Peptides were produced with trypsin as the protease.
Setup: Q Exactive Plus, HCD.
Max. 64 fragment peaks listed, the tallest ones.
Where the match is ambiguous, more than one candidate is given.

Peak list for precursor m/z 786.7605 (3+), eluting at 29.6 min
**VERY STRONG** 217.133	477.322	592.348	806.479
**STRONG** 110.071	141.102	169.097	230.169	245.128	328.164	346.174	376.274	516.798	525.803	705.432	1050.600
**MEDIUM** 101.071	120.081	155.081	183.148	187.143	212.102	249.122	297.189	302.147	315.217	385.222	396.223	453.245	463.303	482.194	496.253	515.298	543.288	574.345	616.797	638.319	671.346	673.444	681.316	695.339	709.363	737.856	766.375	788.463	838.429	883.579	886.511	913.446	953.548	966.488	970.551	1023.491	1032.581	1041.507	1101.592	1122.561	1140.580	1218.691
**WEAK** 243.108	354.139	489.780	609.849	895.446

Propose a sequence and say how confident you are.
AFGPGLQGGQAGVPAPFTIDTK[TMT6plex]
Match confidence: 0.99

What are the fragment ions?
376.274 [y_1] | 477.322 [y_2] | 592.348 [y_3] | 705.432 [y_4] | 806.479 [y_5] | 953.548 [y_6] | 1050.600 [y_7] | 525.803 [y_7(2+)] | 1218.691 [y_9] | 609.849 [y_9(2+)] | 543.288 [b_6] | 671.346 [b_7] | 913.446 [b_10] | 1041.507 [b_12] | 1140.580 [b_13] | 788.463 [y_5-H2O] | 1032.581 [y_7-H2O] | 516.798 [y_7-H2O(2+)] | 895.446 [b_10-H2O] | 1023.491 [b_12-H2O] | 1122.561 [b_13-H2O] | 515.298 [a_6] | 141.102 [internal-PA-CO] | 155.081 [internal-GP] | 169.097 [internal-PA] | 212.102 [internal-GPG] | 217.133 [internal-PF-CO] | 243.108 [internal-QGG] | 245.128 [internal-PF] | 249.122 [internal-FT] | 302.147 [internal-FGP] | 328.164 [internal-PFT-H2O] | 346.174 [internal-PFT] | 396.223 [internal-PGLQ] | 453.245 [internal-PGLQG] | 101.071 [Q immonium] | 120.081 [F immonium] | 230.169 [tag ion]

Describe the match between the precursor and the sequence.
The error is +0.6 ppm, given a calculated m/z of 786.7600.

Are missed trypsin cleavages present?
No site was missed.

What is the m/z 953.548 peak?
That peak, m/z 953.548, is y_6: the last 6 residues (FTIDTK), charge 1+.